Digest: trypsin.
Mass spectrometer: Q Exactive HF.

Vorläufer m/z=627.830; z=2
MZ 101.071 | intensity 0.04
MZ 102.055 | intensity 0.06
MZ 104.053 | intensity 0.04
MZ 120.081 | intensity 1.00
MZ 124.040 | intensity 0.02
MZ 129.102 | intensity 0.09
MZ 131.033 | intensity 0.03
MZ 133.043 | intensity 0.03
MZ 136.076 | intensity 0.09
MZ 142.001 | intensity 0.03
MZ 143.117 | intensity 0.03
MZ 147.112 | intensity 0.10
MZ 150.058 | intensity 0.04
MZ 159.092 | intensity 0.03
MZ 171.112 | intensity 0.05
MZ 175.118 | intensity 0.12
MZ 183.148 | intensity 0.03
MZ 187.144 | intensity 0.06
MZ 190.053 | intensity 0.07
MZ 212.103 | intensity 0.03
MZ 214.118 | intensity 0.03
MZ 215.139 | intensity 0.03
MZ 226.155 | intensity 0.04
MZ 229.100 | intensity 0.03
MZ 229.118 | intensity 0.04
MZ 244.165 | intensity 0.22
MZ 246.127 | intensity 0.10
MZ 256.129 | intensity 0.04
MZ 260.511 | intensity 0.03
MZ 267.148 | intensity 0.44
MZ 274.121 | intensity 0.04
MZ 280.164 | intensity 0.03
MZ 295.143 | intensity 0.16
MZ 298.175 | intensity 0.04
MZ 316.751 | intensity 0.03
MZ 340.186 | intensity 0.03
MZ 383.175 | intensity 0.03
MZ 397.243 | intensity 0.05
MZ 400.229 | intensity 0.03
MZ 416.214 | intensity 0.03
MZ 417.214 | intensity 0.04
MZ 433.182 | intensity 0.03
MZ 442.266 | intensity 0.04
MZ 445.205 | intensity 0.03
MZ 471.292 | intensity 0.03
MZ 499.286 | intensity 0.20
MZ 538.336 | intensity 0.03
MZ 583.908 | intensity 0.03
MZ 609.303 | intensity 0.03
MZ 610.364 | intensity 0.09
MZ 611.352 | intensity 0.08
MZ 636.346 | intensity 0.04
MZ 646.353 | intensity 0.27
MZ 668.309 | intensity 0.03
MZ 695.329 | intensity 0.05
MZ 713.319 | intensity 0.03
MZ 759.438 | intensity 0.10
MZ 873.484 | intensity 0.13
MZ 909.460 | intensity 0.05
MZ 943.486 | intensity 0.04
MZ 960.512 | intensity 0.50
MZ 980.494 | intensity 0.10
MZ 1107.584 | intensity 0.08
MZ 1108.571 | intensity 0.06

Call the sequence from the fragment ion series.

Precursor m/z = 627.830, charge = 2+, neutral mass = 1253.645 Da.

y series, C-terminal end first, starting from the mass of water plus a proton (19.018):
y1 147.112: +128.094 = K
y2 244.165: +97.053 = P
y4 442.266: +198.101 = a gap that fits P + T (order open)
y5 499.286: +57.020 = G
y6 646.353: +147.067 = F
y7 759.438: +113.085 = L/I
y8 873.484: +114.046 = N
y9 960.512: +87.028 = S
y10 1107.584: +147.072 = F
From the final y ion to the full peptide (MH+): 147.07 = F

b ladder, starting at 1.007 for a proton, read from the N-terminus:
b2 295.143: +294.136 = a mass that would fit F + F
b 609.303: +314.160 = a gap that fits K + W (order open)

Reading, N- to C-terminus: FFSNLFG(198.101 Da)PK (unresolved stretches are given as masses). Read L as L or I.

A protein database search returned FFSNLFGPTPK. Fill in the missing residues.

PT weighs 198.100, for the gap of 198.101.
Calculated mass 1253.644 Da; observed 1253.645 Da.

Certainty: 99%
Assigned peaks: imm. F (120.081), y1-18 (129.102), y1 (147.112), y2-18 (226.155), y2 (244.165), int. GPT (256.129), a2 (267.148), b2 (295.143), y4 (442.266), y5 (499.286), b5 (609.303), y6 (646.353), y7 (759.438), y8 (873.484), y9-17 (943.486), y9 (960.512), y10 (1107.584)